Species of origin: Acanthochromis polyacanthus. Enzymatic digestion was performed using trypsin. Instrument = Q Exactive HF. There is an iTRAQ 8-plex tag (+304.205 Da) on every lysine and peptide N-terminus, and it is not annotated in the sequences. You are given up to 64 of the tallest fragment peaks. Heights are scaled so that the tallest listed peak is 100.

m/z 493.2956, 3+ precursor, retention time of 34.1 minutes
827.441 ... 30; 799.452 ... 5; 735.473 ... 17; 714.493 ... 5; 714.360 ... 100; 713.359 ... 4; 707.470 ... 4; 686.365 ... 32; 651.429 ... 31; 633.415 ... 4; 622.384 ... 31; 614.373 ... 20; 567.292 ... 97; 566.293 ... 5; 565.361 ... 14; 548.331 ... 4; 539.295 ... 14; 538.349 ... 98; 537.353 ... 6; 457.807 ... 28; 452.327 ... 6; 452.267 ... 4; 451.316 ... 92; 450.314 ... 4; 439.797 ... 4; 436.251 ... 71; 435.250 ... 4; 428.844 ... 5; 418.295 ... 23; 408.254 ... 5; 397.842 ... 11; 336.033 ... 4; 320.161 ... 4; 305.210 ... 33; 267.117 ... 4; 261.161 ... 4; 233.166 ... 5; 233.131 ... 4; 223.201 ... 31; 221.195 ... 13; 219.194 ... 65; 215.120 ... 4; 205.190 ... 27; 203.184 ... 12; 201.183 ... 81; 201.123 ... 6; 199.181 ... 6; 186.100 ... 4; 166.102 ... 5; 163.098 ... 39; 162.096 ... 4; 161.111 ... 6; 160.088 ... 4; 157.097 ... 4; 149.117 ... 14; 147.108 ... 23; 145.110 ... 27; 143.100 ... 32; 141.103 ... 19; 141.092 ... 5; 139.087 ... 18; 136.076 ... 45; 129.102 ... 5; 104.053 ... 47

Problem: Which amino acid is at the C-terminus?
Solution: K, lysine.

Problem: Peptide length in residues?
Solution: 7 residues long.

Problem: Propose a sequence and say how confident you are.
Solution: MMFLLSK
ID confidence: confident

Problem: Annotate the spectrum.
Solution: 451.316 = y1, 538.349 = y2, 651.429 = y3, 436.251 = b1, 567.292 = b2, 714.360 = b3, 827.441 = b4, 633.415 = y3-18, 408.254 = a1, 539.295 = a2, 686.365 = a3, 799.452 = a4, 201.123 = LS internal, 233.166 = FL-28 internal, 261.161 = FL internal, 104.053 = M immonium, 305.210 = cleaved tag

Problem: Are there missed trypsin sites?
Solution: Missed cleavages: none.

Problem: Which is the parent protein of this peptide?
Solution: Dynactin 3 (p22) (A0A3Q1FXZ8), residues 159 to 165.

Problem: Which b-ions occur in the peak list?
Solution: b1, b2, b3 and b4.

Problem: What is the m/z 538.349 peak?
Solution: The peak at m/z 538.349 comes from y2, that is, the last 2 residues (SK), charge 1+.